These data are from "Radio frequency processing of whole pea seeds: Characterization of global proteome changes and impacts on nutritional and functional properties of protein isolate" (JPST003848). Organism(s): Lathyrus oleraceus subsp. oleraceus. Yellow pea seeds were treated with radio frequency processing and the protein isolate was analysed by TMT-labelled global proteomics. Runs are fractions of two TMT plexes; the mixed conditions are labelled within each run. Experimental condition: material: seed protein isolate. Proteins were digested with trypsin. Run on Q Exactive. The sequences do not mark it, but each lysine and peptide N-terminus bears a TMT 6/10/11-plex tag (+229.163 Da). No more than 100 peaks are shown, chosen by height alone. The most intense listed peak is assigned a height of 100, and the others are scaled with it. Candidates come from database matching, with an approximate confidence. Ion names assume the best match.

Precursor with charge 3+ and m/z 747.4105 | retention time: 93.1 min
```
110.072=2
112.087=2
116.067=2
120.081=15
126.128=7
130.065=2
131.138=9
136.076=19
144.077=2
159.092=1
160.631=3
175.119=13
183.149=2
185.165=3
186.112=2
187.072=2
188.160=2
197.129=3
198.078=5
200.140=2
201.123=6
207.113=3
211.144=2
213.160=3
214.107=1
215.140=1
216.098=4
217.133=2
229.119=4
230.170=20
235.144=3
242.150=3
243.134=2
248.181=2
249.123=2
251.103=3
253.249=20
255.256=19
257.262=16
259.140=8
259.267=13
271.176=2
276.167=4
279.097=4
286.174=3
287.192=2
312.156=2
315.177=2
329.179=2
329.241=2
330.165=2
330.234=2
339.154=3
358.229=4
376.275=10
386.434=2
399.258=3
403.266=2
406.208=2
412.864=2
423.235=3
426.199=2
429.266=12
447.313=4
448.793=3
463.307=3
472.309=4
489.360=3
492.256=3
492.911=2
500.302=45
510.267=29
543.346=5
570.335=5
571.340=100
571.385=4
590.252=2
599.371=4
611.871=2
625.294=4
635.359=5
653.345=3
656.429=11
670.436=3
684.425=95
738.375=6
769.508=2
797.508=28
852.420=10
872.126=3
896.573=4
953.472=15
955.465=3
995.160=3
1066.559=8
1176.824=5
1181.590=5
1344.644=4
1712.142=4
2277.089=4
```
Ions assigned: 175.119 [y1 +R], 276.167 [y2 +T], 423.235 [y3 +F], 510.267 [y4 +S], 625.294 [y5 +D], 738.375 [y6 +L], 852.420 [y7 +N], 953.472 [y8 +T], 1066.559 [y9 +I], 1181.590 [y10 +D], 1344.644 [y11 +Y], 287.192 [b1 +G], 358.229 [b2 +A], 429.266 [b3 +A], 500.302 [b4 +A], 571.340 [b5 +A], 684.425 [b6 +I], 797.508 [b7 +I], 896.573 [b8 +V], 259.140 [y2-NH3], 406.208 [y3-NH3], 492.256 [y4-H2O], 330.234 [a2], 472.309 [a4], 543.346 [a5], 656.429 [a6], 769.508 [a7], 185.165 [int IV-CO], 197.129 [int IT-H2O], 201.123 [int DI-CO], 213.160 [int IV], 215.140 [int IT], 216.098 [int TN], 229.119 [int DI], 249.123 [int FT], 251.103 [int YD-CO], 279.097 [int YD], 312.156 [int DIT-H2O], 329.179 [int ITN], 330.165 [int DIT], 112.087 [R-NH3 immonium], 120.081 [F immonium], 136.076 [Y immonium], 230.170 [intact tag], 126.128 [reporter ion], 131.138 [reporter ion]
Putative peptide: GAAAAIIVYDITNLDSFTR - 0.99
Modified residues: only the fixed ones | Chemical formula: C98[13C]4H163N24[15N]O31 | Theoretical neutral mass: 2239.2051 Da | Error: +2.0 ppm | Bond coverage: 18 of 18 | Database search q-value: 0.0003 | Protein match: Ras- protein rhn1 (KIW84_021422, A0A9D4YDI4) | Location: 124-142 | Taxon: Pisum sativum | Neutral mass: 2239.210 Da